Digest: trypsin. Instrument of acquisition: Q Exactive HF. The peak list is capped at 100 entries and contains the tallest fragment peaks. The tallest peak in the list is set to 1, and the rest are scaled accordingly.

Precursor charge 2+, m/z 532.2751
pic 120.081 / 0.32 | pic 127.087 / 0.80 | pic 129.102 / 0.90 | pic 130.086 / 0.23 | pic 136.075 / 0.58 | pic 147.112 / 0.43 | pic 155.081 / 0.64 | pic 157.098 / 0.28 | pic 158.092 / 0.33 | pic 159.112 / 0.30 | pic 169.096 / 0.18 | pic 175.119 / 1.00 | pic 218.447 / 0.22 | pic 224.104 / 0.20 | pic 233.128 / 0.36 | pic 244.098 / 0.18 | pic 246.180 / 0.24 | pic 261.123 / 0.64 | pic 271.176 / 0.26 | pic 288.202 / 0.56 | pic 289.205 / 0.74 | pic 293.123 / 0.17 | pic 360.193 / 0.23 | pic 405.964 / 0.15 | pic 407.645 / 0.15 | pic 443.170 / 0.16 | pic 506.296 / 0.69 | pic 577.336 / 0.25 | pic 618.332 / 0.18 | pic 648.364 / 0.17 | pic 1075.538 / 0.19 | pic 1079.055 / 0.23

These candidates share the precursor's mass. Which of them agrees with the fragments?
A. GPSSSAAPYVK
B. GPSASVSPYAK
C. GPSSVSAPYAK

A - GPSSSAAPYVK.

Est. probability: 99%
Matched peaks:
m/z 129.102: y1-18
m/z 127.087: a2
m/z 506.296: y4
m/z 155.081: b2
m/z 136.075: immonium Y
m/z 147.112: y1
m/z 577.336: y5
m/z 246.180: y2
m/z 130.086: y1-17
m/z 360.193: PYV internal
m/z 224.104: b3-18
m/z 648.364: y6